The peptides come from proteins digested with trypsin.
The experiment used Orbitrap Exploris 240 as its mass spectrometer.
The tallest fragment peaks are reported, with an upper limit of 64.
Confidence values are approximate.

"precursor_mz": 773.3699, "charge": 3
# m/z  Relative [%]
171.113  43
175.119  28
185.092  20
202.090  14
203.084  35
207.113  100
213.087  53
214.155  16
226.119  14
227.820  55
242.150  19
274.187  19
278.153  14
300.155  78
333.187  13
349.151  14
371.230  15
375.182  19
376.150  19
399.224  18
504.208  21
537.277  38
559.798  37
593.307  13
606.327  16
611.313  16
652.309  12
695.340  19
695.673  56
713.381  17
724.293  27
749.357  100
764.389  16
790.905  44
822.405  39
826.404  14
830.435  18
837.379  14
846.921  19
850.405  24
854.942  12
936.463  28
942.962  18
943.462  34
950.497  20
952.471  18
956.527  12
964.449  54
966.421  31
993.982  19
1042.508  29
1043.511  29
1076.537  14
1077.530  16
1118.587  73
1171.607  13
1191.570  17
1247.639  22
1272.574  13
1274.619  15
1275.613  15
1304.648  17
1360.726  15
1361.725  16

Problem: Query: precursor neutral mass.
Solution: Mass (neutral) 2317.088 Da, computed as (m/z − 1.00728) × 3.

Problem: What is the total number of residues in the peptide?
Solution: Peptide length = 20 residues.

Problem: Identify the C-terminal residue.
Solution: Lysine, i.e. K.

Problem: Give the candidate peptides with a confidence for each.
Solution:
* AYPDYQGYLEPAKTDTVQMK	near certain

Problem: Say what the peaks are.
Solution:
a2	207.113
y2	278.153
YQG internal	349.151
YPD internal	376.150
PDYQ internal	504.208
y10(2+)	559.798
y5	606.327
y18(3+)	695.340
PDYQGY internal	724.293
y14(2+)	790.905
y7	822.405
y15(2+)	854.942
y16(2+)	936.463
y8	950.497
y17(2+)	993.982
y18(2+)	1042.508
y10	1118.587
y11	1247.639
y12	1360.726
y12 13C	1361.725